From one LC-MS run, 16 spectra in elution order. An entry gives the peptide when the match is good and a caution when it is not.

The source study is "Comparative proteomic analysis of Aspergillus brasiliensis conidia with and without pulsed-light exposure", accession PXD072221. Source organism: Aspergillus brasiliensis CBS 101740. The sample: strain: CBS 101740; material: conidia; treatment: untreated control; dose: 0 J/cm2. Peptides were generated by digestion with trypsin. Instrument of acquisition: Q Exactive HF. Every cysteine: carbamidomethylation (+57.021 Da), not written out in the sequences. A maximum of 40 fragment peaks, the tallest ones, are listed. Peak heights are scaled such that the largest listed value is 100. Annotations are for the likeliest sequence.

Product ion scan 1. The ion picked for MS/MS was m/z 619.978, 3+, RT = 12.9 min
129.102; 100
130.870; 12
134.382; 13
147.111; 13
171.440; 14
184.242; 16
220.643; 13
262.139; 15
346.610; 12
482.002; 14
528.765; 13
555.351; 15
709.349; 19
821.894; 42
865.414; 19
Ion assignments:
y1-H2O: 129.102
y1: 147.111
y2: 262.139
b7-H2O: 709.349
y15 2+: 821.894
y16 2+: 865.414
Top hit: KSPEEGVKEQAGQVEDK (probable, 90%)
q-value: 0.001; Neutral mass: 1856.912 Da

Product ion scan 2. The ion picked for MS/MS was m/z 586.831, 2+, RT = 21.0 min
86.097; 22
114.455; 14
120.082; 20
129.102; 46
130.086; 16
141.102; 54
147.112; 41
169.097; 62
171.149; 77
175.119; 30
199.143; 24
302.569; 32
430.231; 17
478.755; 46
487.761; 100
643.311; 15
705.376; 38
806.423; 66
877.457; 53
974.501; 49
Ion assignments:
y1-H2O: 129.102
y1-NH3: 130.086
PA-CO internal: 141.102
y1: 147.112
PA internal: 169.097
a2: 171.149
b2: 199.143
y9-H2O 2+: 430.231
y10-H2O 2+: 478.755
y10 2+: 487.761
y7: 705.376
y8: 806.423
y9: 877.457
y10: 974.501
Top hit: VVPATGSESVVK (probable, 90%)
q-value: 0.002; Neutral mass: 1171.647 Da

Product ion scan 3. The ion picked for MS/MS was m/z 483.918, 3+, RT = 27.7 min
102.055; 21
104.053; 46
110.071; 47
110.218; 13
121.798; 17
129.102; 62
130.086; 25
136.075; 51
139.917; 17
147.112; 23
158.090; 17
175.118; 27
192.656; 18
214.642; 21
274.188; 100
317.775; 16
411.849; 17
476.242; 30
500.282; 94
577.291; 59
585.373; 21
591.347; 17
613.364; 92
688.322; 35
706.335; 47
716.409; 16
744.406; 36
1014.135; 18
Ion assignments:
imm. E: 102.055
imm. M: 104.053
y1-NH3: 158.090
y1: 175.118
y2: 274.188
y4: 476.242
b4: 500.282
y5: 577.291
a5: 585.373
b5: 613.364
y6-H2O: 688.322
y6: 706.335
a6: 716.409
b6: 744.406
Top hit: LRTEIMETSDVR (secure, 99%)
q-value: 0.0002; Neutral mass: 1448.732 Da

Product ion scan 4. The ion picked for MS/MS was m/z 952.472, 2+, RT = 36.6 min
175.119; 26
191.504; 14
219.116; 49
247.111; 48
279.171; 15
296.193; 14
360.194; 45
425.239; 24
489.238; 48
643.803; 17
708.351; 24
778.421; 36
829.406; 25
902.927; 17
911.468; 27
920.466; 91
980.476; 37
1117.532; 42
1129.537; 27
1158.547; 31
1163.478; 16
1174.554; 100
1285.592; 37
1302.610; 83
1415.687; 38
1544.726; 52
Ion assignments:
y1: 175.119
a2: 219.116
b2: 247.111
b3-CH4SO: 296.193
b3: 360.194
b4-CH4SO: 425.239
b4: 489.238
y12 2+: 708.351
y6: 778.421
y14 2+: 829.406
prec-CH4SO 2+: 920.466
y8: 980.476
y9: 1117.532
y10: 1174.554
y11-NH3: 1285.592
y11: 1302.610
y12: 1415.687
y13: 1544.726
Top hit: M[Oxidation]VIEIQGHSDYQQAIR (secure, 99%)
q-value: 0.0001; Neutral mass: 1902.929 Da

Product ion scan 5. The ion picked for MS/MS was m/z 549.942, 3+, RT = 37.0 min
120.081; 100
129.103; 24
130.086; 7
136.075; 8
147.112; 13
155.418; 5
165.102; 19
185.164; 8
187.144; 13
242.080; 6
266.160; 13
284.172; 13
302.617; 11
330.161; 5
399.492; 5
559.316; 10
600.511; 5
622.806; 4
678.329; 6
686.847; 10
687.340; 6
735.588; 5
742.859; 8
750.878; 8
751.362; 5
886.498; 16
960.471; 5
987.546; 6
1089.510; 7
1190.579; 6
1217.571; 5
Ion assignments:
imm. F: 120.081
y1-H2O: 129.103
y1-NH3: 130.086
y1: 147.112
y2-H2O: 266.160
y2: 284.172
y11-NH3 2+: 678.329
y11 2+: 686.847
y12 2+: 750.878
b12 2+: 751.362
Top hit: FQEDGRELEFIHK (probable, 90%)
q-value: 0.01; Neutral mass: 1646.804 Da

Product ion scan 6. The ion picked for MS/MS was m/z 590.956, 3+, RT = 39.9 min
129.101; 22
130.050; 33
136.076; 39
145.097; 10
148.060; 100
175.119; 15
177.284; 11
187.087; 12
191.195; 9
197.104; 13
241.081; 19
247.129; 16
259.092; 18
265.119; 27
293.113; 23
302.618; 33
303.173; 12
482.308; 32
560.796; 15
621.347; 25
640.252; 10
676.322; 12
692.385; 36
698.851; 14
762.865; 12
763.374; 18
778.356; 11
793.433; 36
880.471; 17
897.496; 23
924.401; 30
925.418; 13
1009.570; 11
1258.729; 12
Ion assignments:
y1-H2O: 130.050
y1: 148.060
b2-NH3: 197.104
EE-H2O internal: 241.081
y2: 247.129
EE internal: 259.092
b10-NH3 2+: 560.796
b5: 621.347
b6: 692.385
b13 2+: 762.865
b7: 793.433
b8: 880.471
Top hit: GRFFLATSKEEEEVE (probable, 90%)
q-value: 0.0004; Neutral mass: 1769.846 Da

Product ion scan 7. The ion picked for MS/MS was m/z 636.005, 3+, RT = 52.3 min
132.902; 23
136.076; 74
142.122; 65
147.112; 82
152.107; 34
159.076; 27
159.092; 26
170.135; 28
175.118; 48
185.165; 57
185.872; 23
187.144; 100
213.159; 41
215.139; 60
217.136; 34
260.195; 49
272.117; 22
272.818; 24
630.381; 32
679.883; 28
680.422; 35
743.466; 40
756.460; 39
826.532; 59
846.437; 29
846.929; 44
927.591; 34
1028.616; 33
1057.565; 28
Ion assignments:
y1: 147.112
TG internal: 159.076
imm. W: 159.092
y3 2+: 187.144
b2: 215.139
y2: 260.195
y12 2+: 679.883
y7: 826.532
y15 2+: 846.437
y8: 927.591
y9: 1028.616
Top hit: LTGEM[Oxidation]SGWTTPKDIILK (secure, 99%)
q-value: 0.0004; Neutral mass: 1904.993 Da

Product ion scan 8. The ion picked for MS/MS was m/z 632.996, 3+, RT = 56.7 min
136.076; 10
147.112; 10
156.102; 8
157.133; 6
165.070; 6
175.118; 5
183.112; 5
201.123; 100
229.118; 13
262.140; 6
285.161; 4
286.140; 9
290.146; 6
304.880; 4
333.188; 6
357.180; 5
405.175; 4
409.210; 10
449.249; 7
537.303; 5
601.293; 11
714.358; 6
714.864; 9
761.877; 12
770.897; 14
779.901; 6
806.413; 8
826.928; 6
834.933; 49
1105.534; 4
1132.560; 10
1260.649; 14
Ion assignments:
imm. Y: 136.076
y1: 147.112
a2: 201.123
b2: 229.118
y2: 262.140
b3: 286.140
b4: 357.180
y3: 409.210
y4: 537.303
y11 2+: 714.358
y11 2+ isotope: 714.864
y12 2+: 770.897
y13 2+: 806.413
y14 2+: 834.933
Top hit: DIGAILEREEAYKFDK (secure, 99%)
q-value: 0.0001; Neutral mass: 1895.966 Da

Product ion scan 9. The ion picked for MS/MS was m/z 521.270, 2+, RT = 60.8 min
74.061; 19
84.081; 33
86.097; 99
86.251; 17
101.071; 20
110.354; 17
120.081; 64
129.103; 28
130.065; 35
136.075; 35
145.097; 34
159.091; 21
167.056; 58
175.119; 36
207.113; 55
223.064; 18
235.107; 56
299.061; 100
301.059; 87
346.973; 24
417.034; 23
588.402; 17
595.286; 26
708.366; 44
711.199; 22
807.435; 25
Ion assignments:
imm. L/I: 86.097
imm. F: 120.081
y1: 175.119
a2: 207.113
b2: 235.107
y5: 595.286
y6: 708.366
y7: 807.435
Top hit: SFVLSFADR (secure, 98%)
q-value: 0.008; Neutral mass: 1040.525 Da

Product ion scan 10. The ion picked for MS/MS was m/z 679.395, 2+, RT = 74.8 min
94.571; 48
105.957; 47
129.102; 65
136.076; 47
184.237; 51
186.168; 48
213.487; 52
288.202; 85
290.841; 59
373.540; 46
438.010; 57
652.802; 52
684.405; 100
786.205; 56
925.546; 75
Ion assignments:
a2: 129.102
imm. Y: 136.076
y2: 288.202
y6: 684.405
y8: 925.546
Top hit: GVLYQLPLADIR (probable, 90%)
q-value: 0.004; Neutral mass: 1356.775 Da

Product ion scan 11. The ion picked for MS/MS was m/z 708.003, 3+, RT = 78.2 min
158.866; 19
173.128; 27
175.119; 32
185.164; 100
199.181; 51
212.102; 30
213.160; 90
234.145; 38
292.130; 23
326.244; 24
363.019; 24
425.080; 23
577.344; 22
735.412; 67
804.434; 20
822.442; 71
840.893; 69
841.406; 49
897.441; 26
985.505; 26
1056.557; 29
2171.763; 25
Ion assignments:
a2: 173.128
y1: 175.119
y5: 577.344
y7: 735.412
y8-H2O: 804.434
y8: 822.442
y9: 985.505
Top hit: SLYNCDELAAYSGTALAFR (probable, 90%)
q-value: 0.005; Neutral mass: 2120.987 Da

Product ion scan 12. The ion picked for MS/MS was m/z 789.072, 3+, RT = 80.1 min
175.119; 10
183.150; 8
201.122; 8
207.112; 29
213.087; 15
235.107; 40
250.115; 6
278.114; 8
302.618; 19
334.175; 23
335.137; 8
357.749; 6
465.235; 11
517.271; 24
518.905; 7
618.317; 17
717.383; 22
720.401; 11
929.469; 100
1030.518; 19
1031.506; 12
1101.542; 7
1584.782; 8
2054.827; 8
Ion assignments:
y1: 175.119
VT internal: 201.122
a2: 207.112
PD internal: 213.087
b2: 235.107
YN-CO internal: 250.115
YN internal: 278.114
b3: 334.175
y9 2+: 465.235
y5: 517.271
y6: 618.317
y7: 717.383
y9: 929.469
y10: 1030.518
y11: 1101.542
Top hit: SFVVGELALAYNATPDVTPGSTR (probable, 90%)
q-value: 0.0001; Neutral mass: 2364.194 Da

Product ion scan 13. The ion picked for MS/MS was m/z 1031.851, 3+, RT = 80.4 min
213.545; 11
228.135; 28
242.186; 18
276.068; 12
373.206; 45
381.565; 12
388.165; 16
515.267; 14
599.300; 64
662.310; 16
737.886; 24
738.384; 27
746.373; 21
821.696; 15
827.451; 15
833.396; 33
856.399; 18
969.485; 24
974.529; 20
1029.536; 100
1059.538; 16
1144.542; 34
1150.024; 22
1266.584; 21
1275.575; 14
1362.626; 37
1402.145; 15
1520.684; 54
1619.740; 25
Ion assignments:
NL internal: 228.135
LK internal: 242.186
y3: 373.206
LCN internal: 388.165
y9 2+: 515.267
y5: 599.300
b13 2+: 737.886
b13 2+ isotope: 738.384
y6: 746.373
y7: 833.396
b9: 974.529
y9: 1029.536
y10: 1144.542
y11: 1275.575
y12: 1362.626
y14: 1520.684
y15: 1619.740
Top hit: YTLKPGQSVLCNLVSASMDPVSFPEPEK (probable, 90%)
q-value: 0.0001; Neutral mass: 3092.531 Da

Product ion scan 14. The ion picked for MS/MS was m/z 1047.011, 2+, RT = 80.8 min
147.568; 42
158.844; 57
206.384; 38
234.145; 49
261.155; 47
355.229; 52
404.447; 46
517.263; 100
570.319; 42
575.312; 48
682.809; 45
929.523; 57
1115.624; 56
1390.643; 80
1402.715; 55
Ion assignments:
y3: 261.155
AAIV internal: 355.229
y7: 575.312
y11: 929.523
y12: 1115.624
y15: 1402.715
Top hit: SSSEAGATASEWAAIVSGAVGGK (uncertain, 60%)
Neutral mass: 2092.007 Da

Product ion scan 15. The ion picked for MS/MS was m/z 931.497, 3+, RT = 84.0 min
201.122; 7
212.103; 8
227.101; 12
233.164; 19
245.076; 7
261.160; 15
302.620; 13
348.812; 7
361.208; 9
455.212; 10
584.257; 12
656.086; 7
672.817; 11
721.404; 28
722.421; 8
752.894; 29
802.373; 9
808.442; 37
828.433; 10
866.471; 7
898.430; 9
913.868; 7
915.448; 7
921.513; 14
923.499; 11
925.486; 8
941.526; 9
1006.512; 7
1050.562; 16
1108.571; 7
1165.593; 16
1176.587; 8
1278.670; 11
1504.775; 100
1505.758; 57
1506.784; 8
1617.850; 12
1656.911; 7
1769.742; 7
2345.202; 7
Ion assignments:
LS internal: 201.122
PN internal: 212.103
PE internal: 227.101
a2: 233.164
DE internal: 245.076
b2: 261.160
y6 2+: 361.208
PELD internal: 455.212
PELDE internal: 584.257
y6: 721.404
y13 2+: 752.894
y7: 808.442
y8: 921.513
prec-H2O 3+: 925.486
y9: 1050.562
y20-H2O 2+: 1108.571
y10: 1165.593
y11: 1278.670
y13: 1504.775
y14: 1617.850
Top hit: FLSPNTAAM[Oxidation]LLIPELDEISPAHLQR (probable, 90%)
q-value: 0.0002; Neutral mass: 2791.469 Da

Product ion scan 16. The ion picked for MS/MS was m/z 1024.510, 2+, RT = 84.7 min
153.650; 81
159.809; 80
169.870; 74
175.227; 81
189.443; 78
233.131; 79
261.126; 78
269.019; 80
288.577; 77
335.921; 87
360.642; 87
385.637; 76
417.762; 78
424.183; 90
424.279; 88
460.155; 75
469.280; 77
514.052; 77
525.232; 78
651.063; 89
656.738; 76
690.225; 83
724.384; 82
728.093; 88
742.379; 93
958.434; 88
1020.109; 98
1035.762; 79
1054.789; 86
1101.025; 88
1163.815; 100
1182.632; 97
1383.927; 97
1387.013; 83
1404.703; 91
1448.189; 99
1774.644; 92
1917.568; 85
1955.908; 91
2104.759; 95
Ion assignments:
a2: 233.131
b2: 261.126
b3: 424.183
y6: 742.379
y10: 1182.632
Top hit: M[Oxidation]LYDQAQLLDVYVDAFK (probable, 90%)
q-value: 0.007; Neutral mass: 2047.005 Da